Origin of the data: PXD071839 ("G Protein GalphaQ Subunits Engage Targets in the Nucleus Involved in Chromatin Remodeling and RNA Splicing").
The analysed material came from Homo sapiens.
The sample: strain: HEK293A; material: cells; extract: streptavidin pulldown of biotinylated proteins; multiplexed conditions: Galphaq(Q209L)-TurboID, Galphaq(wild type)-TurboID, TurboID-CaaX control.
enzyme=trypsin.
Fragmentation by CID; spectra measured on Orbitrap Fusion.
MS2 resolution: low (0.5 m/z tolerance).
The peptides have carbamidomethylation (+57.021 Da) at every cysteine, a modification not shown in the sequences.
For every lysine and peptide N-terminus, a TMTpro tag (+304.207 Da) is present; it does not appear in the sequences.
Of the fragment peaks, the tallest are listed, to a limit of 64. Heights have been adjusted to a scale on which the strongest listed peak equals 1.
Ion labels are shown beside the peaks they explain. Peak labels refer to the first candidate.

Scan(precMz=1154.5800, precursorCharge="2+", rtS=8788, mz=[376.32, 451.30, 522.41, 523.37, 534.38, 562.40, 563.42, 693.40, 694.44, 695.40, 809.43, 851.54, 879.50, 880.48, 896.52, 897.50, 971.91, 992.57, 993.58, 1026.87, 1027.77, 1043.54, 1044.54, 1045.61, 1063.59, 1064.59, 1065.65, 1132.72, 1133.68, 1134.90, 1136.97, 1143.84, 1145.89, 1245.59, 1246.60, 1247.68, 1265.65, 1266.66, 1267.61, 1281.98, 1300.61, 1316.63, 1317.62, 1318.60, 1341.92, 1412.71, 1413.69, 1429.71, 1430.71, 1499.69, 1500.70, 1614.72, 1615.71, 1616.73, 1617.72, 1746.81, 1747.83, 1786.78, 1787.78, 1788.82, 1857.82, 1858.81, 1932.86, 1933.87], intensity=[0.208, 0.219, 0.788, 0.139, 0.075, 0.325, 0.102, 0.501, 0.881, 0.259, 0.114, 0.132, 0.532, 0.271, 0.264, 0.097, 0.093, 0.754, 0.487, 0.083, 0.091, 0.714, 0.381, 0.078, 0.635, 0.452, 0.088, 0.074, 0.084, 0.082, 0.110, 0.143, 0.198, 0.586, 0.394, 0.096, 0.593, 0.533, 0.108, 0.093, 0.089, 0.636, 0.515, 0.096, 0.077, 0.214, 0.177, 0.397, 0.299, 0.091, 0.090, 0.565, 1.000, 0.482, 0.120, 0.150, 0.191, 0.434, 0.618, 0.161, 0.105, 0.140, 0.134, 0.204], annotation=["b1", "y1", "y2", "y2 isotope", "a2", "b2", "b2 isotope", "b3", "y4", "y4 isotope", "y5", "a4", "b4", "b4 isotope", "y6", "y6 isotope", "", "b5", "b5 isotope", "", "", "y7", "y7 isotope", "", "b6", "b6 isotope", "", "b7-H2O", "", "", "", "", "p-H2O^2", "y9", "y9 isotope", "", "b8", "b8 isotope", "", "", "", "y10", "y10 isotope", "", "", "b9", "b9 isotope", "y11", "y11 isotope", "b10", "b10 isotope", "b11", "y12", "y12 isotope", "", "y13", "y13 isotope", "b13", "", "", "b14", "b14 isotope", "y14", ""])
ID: AWMWLASDFSDGDAK (prob. 99%)
Modifications: only the fixed ones
Elemental formula: C93[13C]14H156N20[15N]4O30S
Calculated monoisotopic mass: 2307.1491 Da
Precursor mass error: -1.6 ppm
Cleavages seen: 12 of 14
Observed mass: 2307.145 Da